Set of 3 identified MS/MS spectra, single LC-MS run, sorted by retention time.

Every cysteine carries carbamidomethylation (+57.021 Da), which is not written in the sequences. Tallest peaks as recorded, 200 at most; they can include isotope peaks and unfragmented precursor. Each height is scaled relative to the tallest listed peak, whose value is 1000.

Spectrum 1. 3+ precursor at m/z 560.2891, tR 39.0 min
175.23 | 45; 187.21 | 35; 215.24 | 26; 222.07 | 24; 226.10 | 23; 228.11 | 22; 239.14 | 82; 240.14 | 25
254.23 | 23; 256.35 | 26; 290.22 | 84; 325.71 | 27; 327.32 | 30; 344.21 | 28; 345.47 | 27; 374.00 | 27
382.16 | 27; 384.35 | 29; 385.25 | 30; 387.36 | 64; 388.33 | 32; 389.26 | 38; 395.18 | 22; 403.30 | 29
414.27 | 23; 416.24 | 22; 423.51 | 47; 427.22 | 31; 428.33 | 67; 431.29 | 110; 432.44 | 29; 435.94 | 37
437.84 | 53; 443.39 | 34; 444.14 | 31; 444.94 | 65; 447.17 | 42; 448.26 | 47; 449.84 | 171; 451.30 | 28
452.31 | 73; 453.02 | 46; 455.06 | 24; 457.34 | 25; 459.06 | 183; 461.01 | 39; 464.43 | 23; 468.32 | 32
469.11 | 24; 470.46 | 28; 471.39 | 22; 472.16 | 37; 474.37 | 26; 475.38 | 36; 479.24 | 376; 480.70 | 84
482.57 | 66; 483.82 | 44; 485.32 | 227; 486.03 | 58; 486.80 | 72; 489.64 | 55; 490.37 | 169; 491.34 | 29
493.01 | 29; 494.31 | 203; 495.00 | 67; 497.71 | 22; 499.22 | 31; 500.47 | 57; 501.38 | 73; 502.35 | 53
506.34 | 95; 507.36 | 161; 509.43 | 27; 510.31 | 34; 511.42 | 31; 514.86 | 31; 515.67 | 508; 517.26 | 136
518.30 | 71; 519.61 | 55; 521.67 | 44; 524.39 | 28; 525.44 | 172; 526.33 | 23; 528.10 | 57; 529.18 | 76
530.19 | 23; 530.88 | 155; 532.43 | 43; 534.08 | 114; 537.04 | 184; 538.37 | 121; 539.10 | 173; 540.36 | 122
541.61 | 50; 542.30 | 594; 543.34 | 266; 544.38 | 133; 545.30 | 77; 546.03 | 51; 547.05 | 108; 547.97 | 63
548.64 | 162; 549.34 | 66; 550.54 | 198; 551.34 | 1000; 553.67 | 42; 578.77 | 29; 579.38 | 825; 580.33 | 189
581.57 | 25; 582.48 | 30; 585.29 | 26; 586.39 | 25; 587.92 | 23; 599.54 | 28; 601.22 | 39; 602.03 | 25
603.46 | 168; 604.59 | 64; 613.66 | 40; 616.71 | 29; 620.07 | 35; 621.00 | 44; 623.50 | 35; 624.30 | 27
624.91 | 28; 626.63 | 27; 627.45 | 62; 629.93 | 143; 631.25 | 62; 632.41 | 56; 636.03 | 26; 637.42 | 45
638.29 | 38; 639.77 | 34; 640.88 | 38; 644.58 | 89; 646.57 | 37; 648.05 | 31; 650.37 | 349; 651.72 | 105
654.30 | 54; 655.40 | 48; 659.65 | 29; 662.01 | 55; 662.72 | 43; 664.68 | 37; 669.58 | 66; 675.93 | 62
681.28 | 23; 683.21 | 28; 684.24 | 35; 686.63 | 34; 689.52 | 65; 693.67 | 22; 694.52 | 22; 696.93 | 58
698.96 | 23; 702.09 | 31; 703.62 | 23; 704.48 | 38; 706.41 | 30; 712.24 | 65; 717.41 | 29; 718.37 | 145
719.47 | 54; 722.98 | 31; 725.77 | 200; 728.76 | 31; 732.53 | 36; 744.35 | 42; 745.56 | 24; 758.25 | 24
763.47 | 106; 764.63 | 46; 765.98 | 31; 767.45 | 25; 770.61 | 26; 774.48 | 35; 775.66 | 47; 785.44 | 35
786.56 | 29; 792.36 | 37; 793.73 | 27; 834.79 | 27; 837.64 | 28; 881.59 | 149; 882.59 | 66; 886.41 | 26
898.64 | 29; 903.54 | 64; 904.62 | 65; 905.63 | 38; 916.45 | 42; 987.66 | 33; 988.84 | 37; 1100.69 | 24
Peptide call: QSEKDRATLLSQM[+15.9949]R (very likely)
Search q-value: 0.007
Protein's organism: Mus musculus
Peak assignments: 515.67: b9++, 650.37: y5+, 537.04: y4+, 459.06: b8++ or y8-H2O++, 449.84: b8-H2O++ or y3+, 763.47: y6+, 506.34: b9-H2O++, 764.63: y6+ 13C

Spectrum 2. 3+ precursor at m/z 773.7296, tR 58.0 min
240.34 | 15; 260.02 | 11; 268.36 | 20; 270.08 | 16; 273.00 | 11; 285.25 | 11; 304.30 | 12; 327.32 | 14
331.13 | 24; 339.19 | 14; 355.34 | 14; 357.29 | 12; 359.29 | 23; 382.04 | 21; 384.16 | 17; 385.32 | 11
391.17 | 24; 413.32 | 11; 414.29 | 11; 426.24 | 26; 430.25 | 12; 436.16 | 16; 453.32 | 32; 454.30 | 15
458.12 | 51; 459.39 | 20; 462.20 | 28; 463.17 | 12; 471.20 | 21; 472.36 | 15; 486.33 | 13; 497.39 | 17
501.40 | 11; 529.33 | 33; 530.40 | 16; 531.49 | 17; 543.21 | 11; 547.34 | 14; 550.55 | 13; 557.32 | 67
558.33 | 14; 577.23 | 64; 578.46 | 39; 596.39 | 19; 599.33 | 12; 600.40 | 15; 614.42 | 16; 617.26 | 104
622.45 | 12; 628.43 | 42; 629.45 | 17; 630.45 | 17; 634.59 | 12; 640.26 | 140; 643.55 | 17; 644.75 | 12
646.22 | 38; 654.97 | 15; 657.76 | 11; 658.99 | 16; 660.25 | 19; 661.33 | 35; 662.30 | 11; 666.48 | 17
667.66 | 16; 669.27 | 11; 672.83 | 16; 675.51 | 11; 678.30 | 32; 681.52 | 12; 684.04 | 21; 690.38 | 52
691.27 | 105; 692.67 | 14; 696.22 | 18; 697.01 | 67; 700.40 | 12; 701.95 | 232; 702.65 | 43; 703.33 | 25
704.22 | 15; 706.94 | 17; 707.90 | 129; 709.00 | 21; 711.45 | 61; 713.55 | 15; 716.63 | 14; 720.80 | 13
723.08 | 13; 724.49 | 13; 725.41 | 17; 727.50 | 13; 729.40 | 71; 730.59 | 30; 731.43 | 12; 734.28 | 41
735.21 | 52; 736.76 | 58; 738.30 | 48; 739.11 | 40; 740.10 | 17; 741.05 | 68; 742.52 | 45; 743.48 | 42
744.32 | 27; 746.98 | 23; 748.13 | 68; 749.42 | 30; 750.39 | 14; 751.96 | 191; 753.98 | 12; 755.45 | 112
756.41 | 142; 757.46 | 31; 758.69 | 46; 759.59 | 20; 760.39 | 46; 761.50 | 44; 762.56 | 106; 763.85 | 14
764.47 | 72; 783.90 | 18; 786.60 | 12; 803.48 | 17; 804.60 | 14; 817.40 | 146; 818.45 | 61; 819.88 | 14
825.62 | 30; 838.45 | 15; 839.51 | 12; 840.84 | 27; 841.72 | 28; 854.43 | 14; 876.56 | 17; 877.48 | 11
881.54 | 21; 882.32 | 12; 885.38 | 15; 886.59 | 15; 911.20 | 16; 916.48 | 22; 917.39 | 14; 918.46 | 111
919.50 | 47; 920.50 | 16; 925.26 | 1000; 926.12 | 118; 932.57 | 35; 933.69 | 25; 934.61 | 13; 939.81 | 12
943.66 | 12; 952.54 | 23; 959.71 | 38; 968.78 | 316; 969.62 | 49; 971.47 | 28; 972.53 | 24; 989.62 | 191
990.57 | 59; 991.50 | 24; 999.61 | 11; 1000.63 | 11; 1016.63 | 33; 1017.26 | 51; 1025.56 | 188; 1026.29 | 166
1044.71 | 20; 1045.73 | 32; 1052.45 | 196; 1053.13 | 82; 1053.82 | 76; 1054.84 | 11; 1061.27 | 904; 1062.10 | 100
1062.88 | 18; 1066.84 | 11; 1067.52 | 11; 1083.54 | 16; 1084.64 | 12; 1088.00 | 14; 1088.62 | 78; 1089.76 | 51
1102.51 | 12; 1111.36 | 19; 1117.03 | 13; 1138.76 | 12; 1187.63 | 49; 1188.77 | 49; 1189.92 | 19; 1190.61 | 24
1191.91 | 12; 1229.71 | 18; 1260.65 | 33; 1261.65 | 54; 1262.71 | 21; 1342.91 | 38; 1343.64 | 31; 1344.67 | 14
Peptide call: VVANSPANADYQERFNPSVLK (near certain)
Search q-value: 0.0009
Peak assignments: 925.26: y16++, 1061.27: y19++, 968.78: y17++, 701.95: y19-H2O+++, 1052.45: y19-H2O++ or y19-NH3++, 1025.56: y18++, 640.26: y6-NH3+ or y17-H2O+++, 707.90: y19+++, 691.27: y11++, 617.26: y16+++, 359.29: y3+, 471.20: b5+

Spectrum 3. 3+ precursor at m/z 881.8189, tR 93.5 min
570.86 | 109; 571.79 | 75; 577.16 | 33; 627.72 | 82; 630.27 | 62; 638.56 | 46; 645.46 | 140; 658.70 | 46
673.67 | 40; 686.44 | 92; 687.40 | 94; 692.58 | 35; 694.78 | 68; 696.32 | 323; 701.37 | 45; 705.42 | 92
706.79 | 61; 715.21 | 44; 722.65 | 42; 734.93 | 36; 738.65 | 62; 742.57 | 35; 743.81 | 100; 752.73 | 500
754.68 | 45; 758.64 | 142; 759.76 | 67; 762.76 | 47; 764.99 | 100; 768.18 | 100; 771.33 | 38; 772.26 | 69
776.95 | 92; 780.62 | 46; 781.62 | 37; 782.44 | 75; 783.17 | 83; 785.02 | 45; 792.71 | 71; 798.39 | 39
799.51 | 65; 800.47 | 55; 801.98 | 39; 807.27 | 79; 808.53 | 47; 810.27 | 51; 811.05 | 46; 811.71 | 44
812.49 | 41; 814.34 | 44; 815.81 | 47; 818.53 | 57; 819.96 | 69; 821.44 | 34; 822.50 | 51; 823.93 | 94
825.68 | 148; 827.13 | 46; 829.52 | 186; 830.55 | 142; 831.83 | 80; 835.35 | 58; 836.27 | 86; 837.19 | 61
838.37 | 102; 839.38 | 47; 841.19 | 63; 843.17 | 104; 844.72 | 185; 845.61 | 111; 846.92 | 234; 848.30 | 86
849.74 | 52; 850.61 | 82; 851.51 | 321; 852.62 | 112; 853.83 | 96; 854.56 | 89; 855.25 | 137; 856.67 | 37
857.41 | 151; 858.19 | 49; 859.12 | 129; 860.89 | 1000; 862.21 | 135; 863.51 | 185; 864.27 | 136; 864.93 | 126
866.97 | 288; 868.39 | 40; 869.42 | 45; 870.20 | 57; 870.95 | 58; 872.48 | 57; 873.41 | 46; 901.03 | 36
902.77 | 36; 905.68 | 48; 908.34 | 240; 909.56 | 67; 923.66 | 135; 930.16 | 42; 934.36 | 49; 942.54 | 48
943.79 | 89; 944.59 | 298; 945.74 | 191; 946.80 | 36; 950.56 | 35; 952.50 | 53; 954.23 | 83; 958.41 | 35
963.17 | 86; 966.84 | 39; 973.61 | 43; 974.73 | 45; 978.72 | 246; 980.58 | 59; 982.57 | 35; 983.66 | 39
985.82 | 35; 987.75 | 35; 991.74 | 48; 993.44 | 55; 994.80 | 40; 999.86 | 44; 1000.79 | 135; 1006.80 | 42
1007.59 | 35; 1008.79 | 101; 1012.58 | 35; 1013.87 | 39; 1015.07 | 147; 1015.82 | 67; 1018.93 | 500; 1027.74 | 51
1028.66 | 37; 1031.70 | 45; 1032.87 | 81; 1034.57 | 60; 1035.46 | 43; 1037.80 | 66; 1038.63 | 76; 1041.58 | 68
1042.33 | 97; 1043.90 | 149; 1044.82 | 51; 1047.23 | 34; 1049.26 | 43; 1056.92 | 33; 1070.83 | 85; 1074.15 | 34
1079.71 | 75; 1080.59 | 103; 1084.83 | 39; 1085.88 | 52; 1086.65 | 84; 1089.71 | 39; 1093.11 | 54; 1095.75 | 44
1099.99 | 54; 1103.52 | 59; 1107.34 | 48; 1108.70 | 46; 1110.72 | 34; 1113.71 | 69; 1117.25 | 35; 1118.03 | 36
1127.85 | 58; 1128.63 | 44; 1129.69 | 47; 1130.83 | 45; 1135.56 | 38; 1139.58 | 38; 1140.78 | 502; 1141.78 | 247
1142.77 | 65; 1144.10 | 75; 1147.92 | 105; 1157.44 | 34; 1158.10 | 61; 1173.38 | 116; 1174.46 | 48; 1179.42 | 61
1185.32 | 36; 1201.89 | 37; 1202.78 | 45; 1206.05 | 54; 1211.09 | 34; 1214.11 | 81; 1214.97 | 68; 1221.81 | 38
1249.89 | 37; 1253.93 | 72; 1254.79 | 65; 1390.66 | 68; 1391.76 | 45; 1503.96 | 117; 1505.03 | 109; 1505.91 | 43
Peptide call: LGWEEALKKGYDLPVDAISVQLAK (near certain)
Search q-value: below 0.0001
Protein's organism: Mus musculus
Peak assignments: 1140.78: y11+, 752.73: b13++, 696.32: b12++ or b19+++, 944.59: y9+, 1141.78: y11+ 13C, 908.34: b16++, 945.74: y9+ 13C, 829.52: y8+, 1043.90: b19++ or y10+, 1015.07: y19++, 758.64: y7+, 645.46: y6+, 859.12: y16++, 1503.96: b13+, 1505.03: b13+ 13C, 686.44: b6+, 943.79: b17++, 627.72: y12++, 1214.11: b22++, 759.76: y7+ 13C, 799.51: b7+

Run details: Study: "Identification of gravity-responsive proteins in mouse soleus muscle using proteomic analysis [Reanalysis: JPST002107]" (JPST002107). Biological source: Mus musculus. Proteomic study of mouse soleus muscle under altered gravity (spaceflight, hypergravity and hindlimb unloading) to find gravity-responsive proteins linked to muscle and bone loss. Muscles from male C57BL/6J mice were analysed against matched controls, and soluble and insoluble protein fractions appear to have been measured separately. Protein digestion was performed with trypsin. Instrument: LTQ Orbitrap Elite. Fragment masses are of low resolution, good to about 0.5 m/z.